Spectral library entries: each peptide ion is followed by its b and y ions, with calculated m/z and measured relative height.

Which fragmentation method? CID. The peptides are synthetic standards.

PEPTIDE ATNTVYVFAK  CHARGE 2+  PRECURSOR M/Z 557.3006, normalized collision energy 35
```
173.092:4 "b2"
218.150:2 "y2"
287.135:3 "b3"
314.179:1 "y5^2"
363.713:1 "y6^2"
365.218:14 "y3"
388.183:14 "b4"
414.237:1 "y7^2"
464.287:11 "y4"
471.258:10 "y8^2"
487.251:40 "b5"
521.782:5 "y9^2"
627.350:100 "y5"
650.314:5 "b6"
726.419:28 "y6"
749.383:4 "b7"
827.466:16 "y7"
896.451:3 "b8"
941.509:23 "y8"
967.488:3 "b9"
1042.557:1 "y9"
```

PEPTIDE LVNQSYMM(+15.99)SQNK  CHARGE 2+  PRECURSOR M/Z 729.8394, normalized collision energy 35
```
213.160:3 "b2"
261.156:7 "y2"
327.203:8 "b3"
389.214:4 "y3"
455.261:9 "b4"
459.196:3 "y7^2"
476.246:28 "y4"
502.712:1 "y8^2"
542.293:14 "b5"
566.742:7 "y9^2"
623.763:100 "y10^2"
673.297:10 "y11^2"
705.357:13 "b6"
754.322:40 "y6"
836.397:7 "b7"
917.386:53 "y7"
983.432:16 "b8"
1004.418:78 "y8"
1070.464:5 "b9"
1132.476:16 "y9"
1198.523:10 "b10"
1246.519:27 "y10"
1312.566:20 "b11"
1345.588:1 "y11"
```

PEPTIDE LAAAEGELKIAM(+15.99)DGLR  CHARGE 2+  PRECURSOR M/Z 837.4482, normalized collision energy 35
```
256.166:4 "b3"
288.203:3 "y2"
327.203:6 "b4"
345.224:75 "y3"
442.248:4 "b9^2"
456.245:11 "b5"
460.251:10 "y4"
460.255:10 "y8^2"
498.790:1 "b10^2"
513.267:6 "b6"
534.308:1 "b11^2"
581.318:4 "y10^2"
607.287:18 "y5"
609.829:30 "y11^2"
642.309:31 "b7"
665.340:7 "b13^2"
674.350:23 "y12^2"
678.324:95 "y6"
693.850:5 "b14^2"
709.869:52 "y13^2"
745.388:67 "y14^2"
750.392:9 "b15^2"
755.393:40 "b8"
780.906:18 "y15^2"
791.408:100 "y7"
883.488:16 "b9"
919.503:71 "y8"
996.572:73 "b10"
1032.587:54 "y9"
1067.609:27 "b11"
1161.630:13 "y10"
1214.645:7 "b12"
1218.651:68 "y11"
1329.672:97 "b13"
1347.694:19 "y12"
1386.693:1 "b14"
1418.731:6 "y13"
1489.768:4 "y14"
1499.777:8 "b15"
```

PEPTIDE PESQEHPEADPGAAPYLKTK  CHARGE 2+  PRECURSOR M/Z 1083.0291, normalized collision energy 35
```
314.135:1 "b3"
376.255:1 "y3"
442.193:1 "b4"
489.340:1 "y4"
523.306:1 "y10^2"
571.236:2 "b5"
609.257:1 "b11^2"
616.338:1 "y12^2"
652.403:1 "y5"
673.286:1 "b13^2"
708.295:19 "b6"
749.456:9 "y6"
757.331:1 "b15^2"
805.348:1 "b7"
820.493:3 "y7"
838.863:1 "b16^2"
862.436:1 "y16^2"
891.530:1 "y8"
895.405:3 "b17^2"
926.465:1 "y17^2"
934.390:4 "b8"
948.551:1 "y9"
959.453:2 "b18^2"
1005.427:5 "b9"
1045.604:100 "y10"
1120.454:89 "b10"
1160.631:3 "y11"
1217.507:1 "b11"
1231.668:4 "y12"
1274.528:1 "b12"
1345.566:4 "b13"
1360.711:1 "y13"
1416.603:11 "b14"
1457.763:17 "y14"
1513.655:1 "b15"
1594.822:3 "y15"
1676.719:1 "b16"
1723.865:1 "y16"
1789.803:2 "b17"
1851.924:1 "y17"
1917.898:1 "b18"
1938.956:1 "y18"
```

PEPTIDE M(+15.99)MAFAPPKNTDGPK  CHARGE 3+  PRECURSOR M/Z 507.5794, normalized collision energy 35
```
147.113:1 "y1"
151.097:1 "y3^2"
208.611:1 "y4^2"
244.166:1 "y2"
259.134:1 "y5^2"
279.083:11 "b2"
301.187:17 "y3"
316.156:1 "y6^2"
350.120:10 "b3"
380.203:1 "y7^2"
416.214:2 "y4"
428.730:3 "y8^2"
477.256:33 "y9^2"
497.189:4 "b4"
502.738:1 "b9^2"
512.775:4 "y10^2"
517.262:2 "y5"
553.262:2 "b10^2"
568.226:4 "b5"
586.309:26 "y11^2"
610.776:7 "b11^2"
621.828:100 "y12^2"
631.305:5 "y6"
639.286:2 "b12^2"
665.279:2 "b6"
687.348:19 "y13^2"
687.813:19 "b13^2"
759.400:1 "y7"
762.331:1 "b7"
856.452:3 "y8"
890.426:1 "b8"
953.505:2 "y9"
1004.469:1 "b9"
1024.542:1 "y10"
1171.611:1 "y11"
```

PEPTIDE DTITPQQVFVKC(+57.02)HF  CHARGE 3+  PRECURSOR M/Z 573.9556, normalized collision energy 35
```
166.086:3 "y1"
217.082:8 "b2"
232.092:1 "y3^2"
296.139:1 "y4^2"
303.145:1 "y2"
330.166:4 "b3"
419.207:2 "y6^2"
431.214:15 "b4"
463.176:2 "y3"
468.742:4 "y7^2"
528.266:3 "b5"
532.771:5 "y8^2"
591.271:4 "y4"
596.800:2 "y9^2"
629.346:2 "b11^2"
645.327:56 "y10^2"
690.339:3 "y5"
695.850:100 "y11^2"
709.361:6 "b12^2"
752.392:56 "y12^2"
777.890:12 "b13^2"
784.384:1 "b7"
837.408:2 "y6"
883.452:1 "b8"
936.476:1 "y7"
1030.520:1 "b9"
1064.535:1 "y8"
1129.589:1 "b10"
```

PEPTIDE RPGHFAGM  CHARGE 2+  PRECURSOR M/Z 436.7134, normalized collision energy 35
```
150.058:16 "y1"
207.080:18 "y2"
224.624:2 "b4^2"
254.161:23 "b2"
278.117:9 "y3"
281.626:1 "y5^2"
298.159:70 "b5^2"
310.136:1 "y6^2"
311.183:3 "b3"
333.677:95 "b6^2"
358.663:1 "y7^2"
362.188:100 "b7^2"
425.185:17 "y4"
448.242:51 "b4"
562.244:2 "y5"
595.310:32 "b5"
619.266:10 "y6"
666.347:31 "b6"
716.318:4 "y7"
723.369:18 "b7"
```